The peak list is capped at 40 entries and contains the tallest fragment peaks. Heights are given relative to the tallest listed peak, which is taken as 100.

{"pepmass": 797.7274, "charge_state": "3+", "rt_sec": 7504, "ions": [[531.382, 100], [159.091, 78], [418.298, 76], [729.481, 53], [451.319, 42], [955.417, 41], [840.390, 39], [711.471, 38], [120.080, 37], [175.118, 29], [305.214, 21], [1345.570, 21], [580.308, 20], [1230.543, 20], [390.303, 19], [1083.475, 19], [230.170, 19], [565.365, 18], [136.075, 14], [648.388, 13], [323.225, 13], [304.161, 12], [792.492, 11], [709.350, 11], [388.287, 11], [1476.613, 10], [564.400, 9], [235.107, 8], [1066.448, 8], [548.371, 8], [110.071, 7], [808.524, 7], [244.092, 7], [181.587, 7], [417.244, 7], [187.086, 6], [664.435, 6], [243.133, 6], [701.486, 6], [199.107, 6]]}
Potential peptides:
1) (tmtpro)-ILPTWMDFQDMEYIER 99%
PTMs: a TMTpro tag on the N-terminus
Elemental formula: C103[13C]7H164N22[15N]2O31S2
Theoretical neutral mass: 2390.1611 Da
Share of listed intensity explained: 79%
Bonds covered: 14 of 15
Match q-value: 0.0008
Observed mass: 2390.160 Da
Fragment matches: immonium F (120.080), immonium Y (136.075), immonium W (159.091), y1 (175.118), internal PT (199.107), internal IE (243.133), internal QD (244.092), y2 (304.161), whole tag (305.214), a1 (390.303), y3 (417.244), b1 (418.298), b2 (531.382), y4 (580.308), a4 (701.486), y5 (709.350), b4-18 (711.471), b4 (729.481), y6 (840.390), y7 (955.417), y8-17 (1066.448), y8 (1083.475), y9 (1230.543), y10 (1345.570), y11 (1476.613)

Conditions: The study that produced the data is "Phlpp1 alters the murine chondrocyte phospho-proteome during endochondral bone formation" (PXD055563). Derived from Mus musculus. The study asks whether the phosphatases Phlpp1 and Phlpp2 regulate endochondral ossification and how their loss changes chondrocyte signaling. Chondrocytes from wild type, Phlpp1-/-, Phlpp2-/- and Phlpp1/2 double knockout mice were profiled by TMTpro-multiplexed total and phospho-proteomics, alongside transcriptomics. Sample details: material: chondrocytes; extract: total protein (unenriched); fraction: 10. Digestion of the proteins employed trypsin. Acquisition was done on Orbitrap Fusion Lumos.